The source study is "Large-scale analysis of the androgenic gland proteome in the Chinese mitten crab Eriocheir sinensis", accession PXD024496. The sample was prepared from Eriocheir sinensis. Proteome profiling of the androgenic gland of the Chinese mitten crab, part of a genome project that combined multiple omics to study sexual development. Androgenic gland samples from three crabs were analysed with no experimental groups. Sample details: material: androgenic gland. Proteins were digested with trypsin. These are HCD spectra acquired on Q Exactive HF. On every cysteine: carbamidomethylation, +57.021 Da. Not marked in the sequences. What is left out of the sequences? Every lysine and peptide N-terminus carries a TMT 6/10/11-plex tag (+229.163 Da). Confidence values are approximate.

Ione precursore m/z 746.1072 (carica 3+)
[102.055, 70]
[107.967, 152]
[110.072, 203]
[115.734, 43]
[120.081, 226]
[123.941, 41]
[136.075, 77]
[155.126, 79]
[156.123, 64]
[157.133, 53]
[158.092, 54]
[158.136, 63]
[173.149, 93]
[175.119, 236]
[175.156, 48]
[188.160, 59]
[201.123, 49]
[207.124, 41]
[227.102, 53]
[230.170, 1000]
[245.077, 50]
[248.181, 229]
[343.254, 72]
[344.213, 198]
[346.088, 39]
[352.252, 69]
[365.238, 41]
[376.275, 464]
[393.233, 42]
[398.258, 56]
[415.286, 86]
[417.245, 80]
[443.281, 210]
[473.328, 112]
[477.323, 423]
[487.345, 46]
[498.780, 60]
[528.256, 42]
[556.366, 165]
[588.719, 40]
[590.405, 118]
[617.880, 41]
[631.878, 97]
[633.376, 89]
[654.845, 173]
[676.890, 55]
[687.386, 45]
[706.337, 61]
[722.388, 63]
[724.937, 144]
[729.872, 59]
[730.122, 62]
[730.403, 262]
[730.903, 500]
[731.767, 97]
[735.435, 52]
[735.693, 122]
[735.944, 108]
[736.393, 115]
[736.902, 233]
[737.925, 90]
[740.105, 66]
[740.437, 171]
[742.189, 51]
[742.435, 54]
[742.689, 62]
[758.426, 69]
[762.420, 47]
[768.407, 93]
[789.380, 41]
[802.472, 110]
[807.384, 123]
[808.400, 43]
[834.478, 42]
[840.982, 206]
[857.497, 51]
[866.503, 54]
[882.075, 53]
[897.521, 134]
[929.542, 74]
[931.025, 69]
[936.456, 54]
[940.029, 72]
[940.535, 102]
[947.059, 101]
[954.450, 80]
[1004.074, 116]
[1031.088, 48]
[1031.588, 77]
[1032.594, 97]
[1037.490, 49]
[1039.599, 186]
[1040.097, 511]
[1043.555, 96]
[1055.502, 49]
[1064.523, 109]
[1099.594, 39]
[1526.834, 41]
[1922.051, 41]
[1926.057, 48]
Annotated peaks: y1+ +K (376.275), y3+ +QE (633.376), y4+ +E (762.420), y10++ (840.982), y11++ +L (897.521), y12++ +V (947.059), b1+ +N (344.213), b2+ +V (443.281), b3+ +L (556.366), b7++ (631.878), b10++ +VIE (802.472), b11++ +Q (866.503), b12++ +E (931.025), y5-H2O+ (857.497), a2+ (415.286), precursor-H2O+++ (740.105), precursor-NH3+++ (740.437), Imm-E (102.055), cleaved tag (230.170)
Top candidate: NVLPTKEVIEQEK + a sodium ion in place of a proton (+21.982 Da) (site open)
P(correct): 90%
Neutral mass: 2235.300 Da